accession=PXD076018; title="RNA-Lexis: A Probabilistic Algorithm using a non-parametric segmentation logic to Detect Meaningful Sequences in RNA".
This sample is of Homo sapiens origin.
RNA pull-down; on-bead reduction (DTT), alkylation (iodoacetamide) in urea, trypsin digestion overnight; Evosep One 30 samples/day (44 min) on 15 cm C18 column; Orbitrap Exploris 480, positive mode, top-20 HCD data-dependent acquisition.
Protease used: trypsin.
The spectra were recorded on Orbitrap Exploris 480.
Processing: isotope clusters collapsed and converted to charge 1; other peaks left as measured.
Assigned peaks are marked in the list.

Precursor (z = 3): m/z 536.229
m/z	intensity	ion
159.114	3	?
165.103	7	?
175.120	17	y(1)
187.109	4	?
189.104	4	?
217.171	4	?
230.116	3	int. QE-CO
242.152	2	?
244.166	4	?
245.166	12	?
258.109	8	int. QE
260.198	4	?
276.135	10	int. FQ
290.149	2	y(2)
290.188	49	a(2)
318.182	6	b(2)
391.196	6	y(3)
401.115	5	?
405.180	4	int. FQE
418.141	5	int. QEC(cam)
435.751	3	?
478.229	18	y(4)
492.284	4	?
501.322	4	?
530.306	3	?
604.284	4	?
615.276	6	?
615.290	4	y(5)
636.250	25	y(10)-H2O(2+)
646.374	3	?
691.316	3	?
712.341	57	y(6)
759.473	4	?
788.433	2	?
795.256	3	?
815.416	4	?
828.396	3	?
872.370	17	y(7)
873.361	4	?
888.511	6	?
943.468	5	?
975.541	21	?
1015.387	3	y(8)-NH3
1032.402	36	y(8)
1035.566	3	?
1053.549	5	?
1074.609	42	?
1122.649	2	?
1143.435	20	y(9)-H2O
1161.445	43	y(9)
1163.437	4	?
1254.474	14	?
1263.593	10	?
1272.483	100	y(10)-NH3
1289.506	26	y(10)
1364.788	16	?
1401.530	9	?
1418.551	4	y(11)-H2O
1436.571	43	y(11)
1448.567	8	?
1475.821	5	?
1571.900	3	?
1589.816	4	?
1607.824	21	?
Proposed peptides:
* (cam)-LFQEC(cam)C(cam)PHSTDR 75%